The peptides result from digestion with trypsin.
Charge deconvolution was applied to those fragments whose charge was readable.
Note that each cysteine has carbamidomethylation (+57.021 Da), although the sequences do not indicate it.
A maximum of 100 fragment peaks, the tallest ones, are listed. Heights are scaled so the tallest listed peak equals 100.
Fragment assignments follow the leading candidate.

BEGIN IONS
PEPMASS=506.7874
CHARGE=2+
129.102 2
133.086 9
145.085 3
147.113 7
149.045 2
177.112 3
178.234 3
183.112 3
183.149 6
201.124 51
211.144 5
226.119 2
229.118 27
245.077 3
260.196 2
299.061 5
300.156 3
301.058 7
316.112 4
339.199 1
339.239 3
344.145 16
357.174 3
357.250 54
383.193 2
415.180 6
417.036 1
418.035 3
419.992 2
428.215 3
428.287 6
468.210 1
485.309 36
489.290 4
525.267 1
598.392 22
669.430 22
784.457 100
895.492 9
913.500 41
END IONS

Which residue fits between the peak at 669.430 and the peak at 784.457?
The residue mass of aspartate (D) is 115.027, which matches the gap of 115.027.

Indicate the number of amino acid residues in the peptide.
It has 10 residues.

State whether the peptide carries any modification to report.
No, none.

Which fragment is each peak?
- 147.113: y1 +K
- 260.196: y2 +I
- 357.250: y3 +P
- 428.287: y4 +A
- 485.309: y5 +G
- 598.392: y6 +L
- 669.430: y7 +A
- 784.457: y8 +D
- 913.500: y9 +E
- 229.118: b2 +VE
- 344.145: b3 +D
- 415.180: b4 +A
- 129.102: y1-H2O
- 339.239: y3-H2O
- 895.492: y9-H2O
- 201.124: a2
- 183.149: int. PI-CO
- 211.144: int. PI
- 226.119: int. GAP
- 245.077: int. ED
- 300.156: int. DAL
- 316.112: int. EDA
- 357.174: int. DALG

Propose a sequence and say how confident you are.
VEDALGAPIK
Posterior probability: 0.99

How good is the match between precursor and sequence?
Calculated m/z: 506.7873; error: +0.2 ppm.